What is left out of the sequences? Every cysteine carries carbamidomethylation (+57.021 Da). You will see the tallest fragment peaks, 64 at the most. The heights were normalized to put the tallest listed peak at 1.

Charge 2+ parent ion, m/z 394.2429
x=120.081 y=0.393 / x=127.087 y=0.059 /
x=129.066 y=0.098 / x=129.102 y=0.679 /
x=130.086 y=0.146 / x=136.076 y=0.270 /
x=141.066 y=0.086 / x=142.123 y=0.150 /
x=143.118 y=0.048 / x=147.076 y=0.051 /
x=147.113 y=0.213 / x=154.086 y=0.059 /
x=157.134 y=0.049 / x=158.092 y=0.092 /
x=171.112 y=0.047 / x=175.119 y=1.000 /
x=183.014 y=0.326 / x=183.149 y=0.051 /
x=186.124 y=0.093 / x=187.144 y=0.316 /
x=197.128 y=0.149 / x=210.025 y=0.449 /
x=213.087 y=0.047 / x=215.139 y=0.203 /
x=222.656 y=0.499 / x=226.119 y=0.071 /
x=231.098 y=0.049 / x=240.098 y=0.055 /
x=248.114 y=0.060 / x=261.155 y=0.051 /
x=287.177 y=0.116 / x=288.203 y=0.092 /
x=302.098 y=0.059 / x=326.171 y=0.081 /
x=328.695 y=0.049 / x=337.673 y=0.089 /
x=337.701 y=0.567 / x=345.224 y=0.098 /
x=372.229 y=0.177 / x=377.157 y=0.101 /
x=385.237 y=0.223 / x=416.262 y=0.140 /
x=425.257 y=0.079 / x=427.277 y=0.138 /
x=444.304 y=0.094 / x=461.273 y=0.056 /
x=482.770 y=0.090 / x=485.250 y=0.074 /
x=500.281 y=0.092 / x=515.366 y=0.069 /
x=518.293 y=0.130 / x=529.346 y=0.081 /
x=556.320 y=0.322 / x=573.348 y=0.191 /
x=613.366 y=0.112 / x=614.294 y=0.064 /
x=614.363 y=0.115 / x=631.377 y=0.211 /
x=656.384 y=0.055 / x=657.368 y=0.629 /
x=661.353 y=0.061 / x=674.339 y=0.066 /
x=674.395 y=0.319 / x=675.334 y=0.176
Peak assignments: 175.119 [y1] | 288.203 [y2] | 345.224 [y3] | 500.281 [b5] | 613.366 [b6] | 158.092 [y1-NH3] | 385.237 [prec-H2O(2+)]
Call: QVSKGIR - low; RLGSLNK - very low
The fragments do not clearly separate these candidates.
Precursor neutral mass: 786.471 Da

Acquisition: The sample originates from Homo sapiens. Single-cell label-free proteomics compared human oocytes at the germinal vesicle (immature) stage with metaphase II oocytes matured in vitro or in vivo, to describe protein changes during maturation and heterogeneity of in vitro matured oocytes. Several oocytes were often taken from the same donor. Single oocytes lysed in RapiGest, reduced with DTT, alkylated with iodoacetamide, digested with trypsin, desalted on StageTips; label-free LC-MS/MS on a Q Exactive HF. Sample conditions: material: oocyte (single cell); time: germinal vesicle stage; treatment: none (immature). Cleaved with trypsin. Tandem mass spectra were obtained on Q Exactive HF by means of HCD fragmentation.